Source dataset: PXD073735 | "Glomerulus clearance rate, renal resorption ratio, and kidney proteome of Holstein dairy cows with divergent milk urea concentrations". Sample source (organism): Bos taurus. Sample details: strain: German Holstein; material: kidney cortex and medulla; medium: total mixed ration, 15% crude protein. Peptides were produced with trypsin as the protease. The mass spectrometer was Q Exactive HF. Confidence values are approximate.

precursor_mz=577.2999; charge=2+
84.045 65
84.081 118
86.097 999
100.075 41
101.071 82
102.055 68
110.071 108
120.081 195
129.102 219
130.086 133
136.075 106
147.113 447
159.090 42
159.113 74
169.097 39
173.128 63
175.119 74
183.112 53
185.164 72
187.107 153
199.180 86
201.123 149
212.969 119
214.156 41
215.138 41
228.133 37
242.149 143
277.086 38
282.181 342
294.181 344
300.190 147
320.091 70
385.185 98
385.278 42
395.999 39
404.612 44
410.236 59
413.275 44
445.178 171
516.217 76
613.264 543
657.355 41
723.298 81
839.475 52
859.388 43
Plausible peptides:
#1 VSIIQPAC[+47.9847]FK	probable
Formula: C51H84N12O16S
Precursor error: +0.3 ppm
Bonds covered: 8 of 9
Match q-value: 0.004
Taxon: Bos taurus
Observed mass: 1152.585 Da
Order not shown by the fragments: V1-S2
Fragment ions: imm Q-17 at 84.045, imm K-17 at 84.081, imm L/I at 86.097, imm Q at 101.071, imm F at 120.081, y1-18 at 129.102, y1-17 at 130.086, y1 at 147.113, a2 at 159.113, b2-18 at 169.097, internal SI-28 at 173.128, internal SI-18 at 183.112, b2 at 187.107, internal SI at 201.123, internal IQ-28 at 214.156, internal IQ at 242.149, b3-18 at 282.181, y2 at 294.181, b3 at 300.190, internal PAC[+47.9847] at 320.091, a4 at 385.278, b4 at 413.275, y3 at 445.178, y4 at 516.217, y5 at 613.264